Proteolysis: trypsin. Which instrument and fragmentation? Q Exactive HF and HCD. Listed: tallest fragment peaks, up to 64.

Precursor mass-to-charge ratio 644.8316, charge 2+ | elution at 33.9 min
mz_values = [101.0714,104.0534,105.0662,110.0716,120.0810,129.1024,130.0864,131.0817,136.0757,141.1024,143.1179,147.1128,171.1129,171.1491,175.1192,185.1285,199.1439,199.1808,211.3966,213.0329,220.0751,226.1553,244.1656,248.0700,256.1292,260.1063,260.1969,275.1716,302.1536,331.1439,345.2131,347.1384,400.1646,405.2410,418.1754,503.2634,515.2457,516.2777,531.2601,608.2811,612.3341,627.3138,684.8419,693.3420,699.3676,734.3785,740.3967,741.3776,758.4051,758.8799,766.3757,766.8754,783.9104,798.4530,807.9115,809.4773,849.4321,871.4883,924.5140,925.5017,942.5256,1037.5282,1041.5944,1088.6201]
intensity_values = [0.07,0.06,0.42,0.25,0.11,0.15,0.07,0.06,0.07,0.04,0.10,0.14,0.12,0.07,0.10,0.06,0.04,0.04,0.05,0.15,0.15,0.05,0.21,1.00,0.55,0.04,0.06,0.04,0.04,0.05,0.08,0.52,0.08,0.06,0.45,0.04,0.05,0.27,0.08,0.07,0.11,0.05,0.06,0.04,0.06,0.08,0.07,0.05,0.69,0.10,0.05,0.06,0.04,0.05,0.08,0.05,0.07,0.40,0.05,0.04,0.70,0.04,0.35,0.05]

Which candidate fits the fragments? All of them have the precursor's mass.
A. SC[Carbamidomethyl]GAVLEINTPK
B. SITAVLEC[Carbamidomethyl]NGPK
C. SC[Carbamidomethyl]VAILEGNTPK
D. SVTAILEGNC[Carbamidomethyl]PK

Result: C, SC[Carbamidomethyl]VAILEGNTPK. b and y ions with a match: 5 for A, 2 for B, 12 for C and 2 for D.

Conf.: secure, 99%
Fragment annotation:
- 129.1024: y(1)-H2O
- 130.0864: y(1)-NH3
- 143.1179: int. VA-CO
- 147.1128: y(1)
- 171.1129: int. VA
- 185.1285: int. AI
- 220.0751: a(2)
- 226.1553: y(2)-H2O
- 244.1656: y(2)
- 248.0700: b(2)
- 260.1063: int. C[Carbamidomethyl]V
- 331.1439: int. C[Carbamidomethyl]VA
- 345.2131: y(3)
- 347.1384: b(3)
- 400.1646: b(4)-H2O
- 418.1754: b(4)
- 503.2634: a(5)
- 516.2777: y(5)
- 531.2601: b(5)
- 627.3138: y(6)-H2O
- 740.3967: y(7)-H2O
- 741.3776: y(7)-NH3
- 758.4051: y(7)
- 871.4883: y(8)
- 924.5140: y(9)-H2O
- 925.5017: y(9)-NH3
- 942.5256: y(9)
- 1041.5944: y(10)